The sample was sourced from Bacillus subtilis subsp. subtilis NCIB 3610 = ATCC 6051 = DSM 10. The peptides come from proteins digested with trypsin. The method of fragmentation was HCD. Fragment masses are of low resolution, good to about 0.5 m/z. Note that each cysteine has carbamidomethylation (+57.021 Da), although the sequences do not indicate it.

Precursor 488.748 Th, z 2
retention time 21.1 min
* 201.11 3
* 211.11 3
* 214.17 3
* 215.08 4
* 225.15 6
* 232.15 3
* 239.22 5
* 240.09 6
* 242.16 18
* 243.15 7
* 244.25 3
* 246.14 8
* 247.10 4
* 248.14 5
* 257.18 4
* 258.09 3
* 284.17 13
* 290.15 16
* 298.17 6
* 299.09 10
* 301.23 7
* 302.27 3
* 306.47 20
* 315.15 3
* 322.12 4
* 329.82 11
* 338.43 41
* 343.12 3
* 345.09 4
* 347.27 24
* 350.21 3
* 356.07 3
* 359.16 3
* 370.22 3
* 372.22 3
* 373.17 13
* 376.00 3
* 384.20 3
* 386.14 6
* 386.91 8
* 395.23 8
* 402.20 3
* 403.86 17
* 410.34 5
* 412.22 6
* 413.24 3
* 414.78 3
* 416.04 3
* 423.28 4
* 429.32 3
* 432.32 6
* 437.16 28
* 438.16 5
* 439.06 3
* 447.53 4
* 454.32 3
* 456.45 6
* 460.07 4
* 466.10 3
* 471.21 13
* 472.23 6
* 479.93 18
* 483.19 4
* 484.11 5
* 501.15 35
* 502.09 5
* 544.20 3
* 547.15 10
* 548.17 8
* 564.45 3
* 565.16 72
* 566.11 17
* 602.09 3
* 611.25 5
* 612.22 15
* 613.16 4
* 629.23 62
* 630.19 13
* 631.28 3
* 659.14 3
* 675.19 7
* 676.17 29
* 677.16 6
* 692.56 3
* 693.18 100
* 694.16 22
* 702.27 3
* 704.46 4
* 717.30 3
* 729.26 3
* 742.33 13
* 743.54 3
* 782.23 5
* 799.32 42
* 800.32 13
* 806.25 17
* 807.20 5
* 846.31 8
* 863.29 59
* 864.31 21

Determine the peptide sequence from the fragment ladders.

From precursor m/z 488.748 and charge 2+, the neutral mass comes to 975.481 Da.

For the y series, read from the C-terminus and start from water plus a proton (19.018):
y2 290.15: +271.13 = a gap that may be D + R (this step gives no order)
y3 437.16: +147.01 = perhaps F, or M(+15.99)
y4 565.16: +128.00 = K/Q
y5 693.18: +128.02 = K/Q
y6 806.25: +113.07 = L/I
y7 863.29: +57.04 = G
What remains between the final y ion and the whole peptide (MH+)? 113.20 = L/I

In the b series, reading runs from the N-terminus and begins at a proton (1.007):
b ion 284.17: +283.16 = a gap that may be P + W (this step gives no order)
b ion 412.22: +128.05 = K/Q

So far the sequence reads LGL(K/Q)(K/Q)(147.01 Da)(271.13 Da), with masses in place of the unread parts. L is written for L/I.

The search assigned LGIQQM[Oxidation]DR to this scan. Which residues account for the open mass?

147.01 Da is M[Oxidation], whose residues add up to 147.035.
271.13 Da is DR, whose residues add up to 271.128.
Its calculated mass is 975.481 Da, and the precursor gives 975.481.

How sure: 0.99
Peak assignments: 693.18 is y5; 565.16 is y4; 863.29 is y7; 676.17 is y5-NH3; 437.16 is y3; 347.27 is y5++; 694.16 is y5 13C; 864.31 is y7 13C; 479.93 is p-H2O++; 806.25 is y6; 403.86 is y6++; 566.11 is y4 13C; 290.15 is y2; 284.17 is b3; 547.15 is y4-H2O; 846.31 is y7-NH3; 675.19 is y5-H2O; 412.22 is b4; 677.16 is y5-NH3 13C; 438.16 is y3 13C; 807.20 is y6 13C